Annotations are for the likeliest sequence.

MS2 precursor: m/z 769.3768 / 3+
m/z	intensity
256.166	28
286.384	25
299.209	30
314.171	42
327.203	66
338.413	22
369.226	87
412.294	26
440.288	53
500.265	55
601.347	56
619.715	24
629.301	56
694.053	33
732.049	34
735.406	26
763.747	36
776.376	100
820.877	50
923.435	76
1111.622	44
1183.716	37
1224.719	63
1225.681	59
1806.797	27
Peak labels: y3 +PPR 369.23, y4 +M 500.27, y5 +E 629.30, y6 +F 776.38, y7 +F 923.44, y14^2 820.88, b4 327.20, b5 +L 440.29, a4 299.21, a5 412.29, int(AAI) 256.17
Suggested sequence: AAAILPEPESFDAAFFEMPPR [90%]
Modified residues: none
Chemical formula: C107H156N24O31S
Theoretical neutral mass: 2305.1089 Da
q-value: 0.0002
Source protein: Polyketide synthase type I (MXAN_3621, Q1D6B5)
Residues: 101-121
Taxon: Myxococcus xanthus

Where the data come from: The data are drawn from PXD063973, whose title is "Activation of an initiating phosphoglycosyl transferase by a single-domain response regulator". Sampled organism(s): Myxococcus xanthus DK 1622. Sample details: strain: DK1622 background; material: cells. Proteins were digested with trypsin. These are HCD spectra acquired on Orbitrap Exploris 480.